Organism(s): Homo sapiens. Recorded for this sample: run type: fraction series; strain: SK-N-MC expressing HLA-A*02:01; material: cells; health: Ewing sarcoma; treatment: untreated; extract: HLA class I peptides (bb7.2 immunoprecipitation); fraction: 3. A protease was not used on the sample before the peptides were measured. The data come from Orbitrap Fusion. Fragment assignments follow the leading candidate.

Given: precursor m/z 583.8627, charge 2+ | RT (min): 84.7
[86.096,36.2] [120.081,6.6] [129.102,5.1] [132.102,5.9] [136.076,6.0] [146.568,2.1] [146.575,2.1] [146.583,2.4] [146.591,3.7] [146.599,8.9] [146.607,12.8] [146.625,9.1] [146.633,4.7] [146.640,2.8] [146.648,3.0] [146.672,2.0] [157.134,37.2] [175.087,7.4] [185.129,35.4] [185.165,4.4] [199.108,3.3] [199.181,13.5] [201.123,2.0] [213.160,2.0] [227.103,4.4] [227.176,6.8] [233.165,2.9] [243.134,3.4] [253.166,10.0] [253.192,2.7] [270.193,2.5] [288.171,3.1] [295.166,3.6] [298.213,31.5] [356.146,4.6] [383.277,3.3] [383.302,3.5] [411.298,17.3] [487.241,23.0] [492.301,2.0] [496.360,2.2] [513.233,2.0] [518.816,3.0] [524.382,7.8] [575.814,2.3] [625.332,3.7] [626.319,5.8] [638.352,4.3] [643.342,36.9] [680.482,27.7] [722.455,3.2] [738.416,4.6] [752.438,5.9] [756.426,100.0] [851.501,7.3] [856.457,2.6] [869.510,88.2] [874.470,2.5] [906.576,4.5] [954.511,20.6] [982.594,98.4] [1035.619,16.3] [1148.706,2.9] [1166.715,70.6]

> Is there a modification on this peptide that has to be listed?
No modification to report.

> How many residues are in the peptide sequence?
It has 10 residues.

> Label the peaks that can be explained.
86.096 [imm L/I] | 132.102 [y1] | 157.134 [a2] | 185.129 [b2] | 199.108 [internal-PE-CO] | 199.181 [internal-LL-CO] | 227.103 [internal-PE] | 227.176 [internal-LL] | 243.134 [y2-H2O] | 270.193 [internal-LR] | 298.213 [b3] | 356.146 [internal-PEE] | 383.277 [internal-ILR] | 383.302 [a4] | 411.298 [b4] | 487.241 [y4] | 496.360 [internal-LILR] | 524.382 [b5] | 625.332 [y5-H2O] | 626.319 [y5-NH3] | 643.342 [y5] | 680.482 [b6] | 738.416 [y6-H2O] | 756.426 [y6] | 851.501 [y7-H2O] | 869.510 [y7] | 906.576 [b8] | 982.594 [y8] | 1035.619 [b9] | 1166.715 [precursor]

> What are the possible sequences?
ALLILRPEEL
Match probability: 0.99

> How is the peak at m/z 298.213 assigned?
The ion b3 accounts for m/z 298.213: the first 3 residues (ALL), charge 1+.